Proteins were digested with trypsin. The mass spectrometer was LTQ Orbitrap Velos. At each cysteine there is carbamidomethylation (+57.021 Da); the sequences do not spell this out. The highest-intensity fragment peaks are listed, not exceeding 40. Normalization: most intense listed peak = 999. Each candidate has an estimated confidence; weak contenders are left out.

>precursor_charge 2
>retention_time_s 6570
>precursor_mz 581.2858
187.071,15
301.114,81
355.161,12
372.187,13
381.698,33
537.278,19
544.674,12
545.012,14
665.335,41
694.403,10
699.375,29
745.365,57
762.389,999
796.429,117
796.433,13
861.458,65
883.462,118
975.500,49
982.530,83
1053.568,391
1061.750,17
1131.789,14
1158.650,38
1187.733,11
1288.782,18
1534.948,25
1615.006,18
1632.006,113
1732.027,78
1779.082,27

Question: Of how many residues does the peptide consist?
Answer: 10 residues in total.

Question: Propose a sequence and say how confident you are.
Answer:
1. DANVPQNTFR: 0.99

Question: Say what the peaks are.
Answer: 537.28 is y4, 665.34 is y5 +Q, 762.39 is y6 +P, 381.70 is y6 2+, 861.46 is y7 +V, 975.50 is y8 +N, 187.07 is b2 +DA, 301.11 is b3 +N, 745.37 is y6-NH3

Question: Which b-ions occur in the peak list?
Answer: b2 and b3.

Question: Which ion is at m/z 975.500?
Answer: m/z 975.500 is y8: the last 8 residues (NVPQNTFR), charge 1+.

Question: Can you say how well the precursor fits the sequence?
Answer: Against the calculated m/z of 581.2860, the error is -0.3 ppm.